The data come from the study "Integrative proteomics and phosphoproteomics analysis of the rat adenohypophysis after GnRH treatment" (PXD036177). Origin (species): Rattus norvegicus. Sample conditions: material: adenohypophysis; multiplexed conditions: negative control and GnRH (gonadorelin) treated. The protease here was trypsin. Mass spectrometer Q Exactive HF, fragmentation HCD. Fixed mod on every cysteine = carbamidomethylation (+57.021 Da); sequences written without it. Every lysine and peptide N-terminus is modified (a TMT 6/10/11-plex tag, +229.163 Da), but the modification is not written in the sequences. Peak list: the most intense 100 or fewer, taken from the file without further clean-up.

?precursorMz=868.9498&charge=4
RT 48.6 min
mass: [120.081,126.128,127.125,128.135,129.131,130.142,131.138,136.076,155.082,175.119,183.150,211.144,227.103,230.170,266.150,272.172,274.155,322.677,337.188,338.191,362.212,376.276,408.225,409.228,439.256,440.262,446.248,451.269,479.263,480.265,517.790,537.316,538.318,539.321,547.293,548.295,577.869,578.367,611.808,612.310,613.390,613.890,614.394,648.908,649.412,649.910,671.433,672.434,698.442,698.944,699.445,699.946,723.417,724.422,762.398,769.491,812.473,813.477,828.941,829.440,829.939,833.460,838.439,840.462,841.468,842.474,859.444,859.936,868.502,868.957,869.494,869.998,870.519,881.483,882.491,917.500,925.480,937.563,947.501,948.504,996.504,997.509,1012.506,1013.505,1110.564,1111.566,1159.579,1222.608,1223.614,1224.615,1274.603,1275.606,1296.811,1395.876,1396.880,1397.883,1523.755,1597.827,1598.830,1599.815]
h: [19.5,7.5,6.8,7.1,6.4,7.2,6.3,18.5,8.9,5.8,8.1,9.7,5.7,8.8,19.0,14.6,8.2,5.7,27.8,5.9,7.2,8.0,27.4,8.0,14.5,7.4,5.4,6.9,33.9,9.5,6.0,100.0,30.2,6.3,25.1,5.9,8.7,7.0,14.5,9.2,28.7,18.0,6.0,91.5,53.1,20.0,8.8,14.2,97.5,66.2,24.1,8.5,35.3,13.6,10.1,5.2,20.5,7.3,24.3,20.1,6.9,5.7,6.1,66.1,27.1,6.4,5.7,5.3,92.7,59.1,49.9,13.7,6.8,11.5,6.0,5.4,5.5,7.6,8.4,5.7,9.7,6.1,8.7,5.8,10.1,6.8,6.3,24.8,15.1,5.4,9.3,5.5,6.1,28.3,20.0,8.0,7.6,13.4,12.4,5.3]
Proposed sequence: SETPPVPPPPPYLANYPGFPEN[Deamidated]GTPGPPISR (confidence 0.90)
Modified residues: deamidation on N22; Elemental formula: C159[13C]4H239N36[15N]O47; Calculated mass: 3471.7554 Da; Matched intensity: 24%; Bonds covered: 9 of 30; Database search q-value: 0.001; Residues the ladder does not order: S1-E2, P4-V6, P7-Y16, P17-F19, P20-E21, G23-T24, P25-S30
What each peak is: Imm-F (120.081), reporter ion (126.128), reporter ion (127.125), reporter ion (128.135), reporter ion (129.131), reporter ion (130.142), reporter ion (131.138), Imm-Y (136.076), y1 (175.119), cleaved tag (230.170), y7(2+) (362.212), b2 (446.248), b3 (547.293), b3 isotope (548.295), y12(2+) (611.808), y12(2+) isotope (612.310), y7 (723.417), y7 isotope (724.422), a6 (812.473), a6 isotope (813.477), b6 (840.462), b6 isotope (841.468), b6 2nd isotope (842.474), y9 (881.483), y9 isotope (882.491), y10 (996.504), y10 isotope (997.509), y12 (1222.608), y12 isotope (1223.614), y12 2nd isotope (1224.615), y15 (1523.755)